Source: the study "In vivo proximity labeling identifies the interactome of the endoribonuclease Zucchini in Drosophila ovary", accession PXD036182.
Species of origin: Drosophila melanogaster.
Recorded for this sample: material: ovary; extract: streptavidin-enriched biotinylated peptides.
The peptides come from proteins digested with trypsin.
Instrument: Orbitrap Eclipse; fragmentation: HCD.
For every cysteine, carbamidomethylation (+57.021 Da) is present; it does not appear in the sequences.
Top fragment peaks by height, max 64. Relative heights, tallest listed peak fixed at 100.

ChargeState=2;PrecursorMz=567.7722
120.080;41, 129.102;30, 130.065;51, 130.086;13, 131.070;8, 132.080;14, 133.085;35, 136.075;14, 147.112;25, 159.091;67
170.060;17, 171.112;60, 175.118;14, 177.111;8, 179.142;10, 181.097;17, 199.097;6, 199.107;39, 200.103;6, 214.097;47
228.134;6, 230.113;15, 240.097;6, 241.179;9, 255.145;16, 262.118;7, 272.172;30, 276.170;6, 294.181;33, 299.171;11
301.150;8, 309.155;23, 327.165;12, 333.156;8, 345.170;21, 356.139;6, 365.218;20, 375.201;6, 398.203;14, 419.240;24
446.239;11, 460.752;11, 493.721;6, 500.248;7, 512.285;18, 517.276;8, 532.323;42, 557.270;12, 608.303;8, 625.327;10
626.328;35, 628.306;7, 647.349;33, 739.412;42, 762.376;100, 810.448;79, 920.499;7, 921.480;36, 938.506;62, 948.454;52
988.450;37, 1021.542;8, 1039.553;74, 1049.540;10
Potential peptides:
#1 WWDDLFPR (confidence 0.99)
Mods: none
Formula: C56H71N13O13
Error: +0.4 ppm
Explained intensity: 29%
Cleavages seen: 7 of 7
Source protein: Protein palisade (psd, Q9VMK3)
Fragment ions:
120.080;41 imm. F, 129.102;30 none, 130.065;51 none, 130.086;13 none, 131.070;8 none, 132.080;14 none, 133.085;35 none, 136.075;14 none, 147.112;25 none, 159.091;67 imm. W
170.060;17 none, 171.112;60 none, 175.118;14 y1, 177.111;8 none, 179.142;10 none, 181.097;17 none, 199.097;6 none, 199.107;39 none, 200.103;6 none, 214.097;47 none
228.134;6 none, 230.113;15 none, 240.097;6 none, 241.179;9 none, 255.145;16 y2-NH3, 262.118;7 none, 272.172;30 y2, 276.170;6 none, 294.181;33 none, 299.171;11 none
301.150;8 none, 309.155;23 none, 327.165;12 none, 333.156;8 none, 345.170;21 a2, 356.139;6 none, 365.218;20 none, 375.201;6 none, 398.203;14 none, 419.240;24 y3
446.239;11 none, 460.752;11 none, 493.721;6 none, 500.248;7 none, 512.285;18 none, 517.276;8 none, 532.323;42 y4, 557.270;12 none, 608.303;8 none, 625.327;10 none
626.328;35 none, 628.306;7 none, 647.349;33 y5, 739.412;42 none, 762.376;100 y6, 810.448;79 none, 920.499;7 none, 921.480;36 none, 938.506;62 none, 948.454;52 y7
988.450;37 none, 1021.542;8 none, 1039.553;74 none, 1049.540;10 none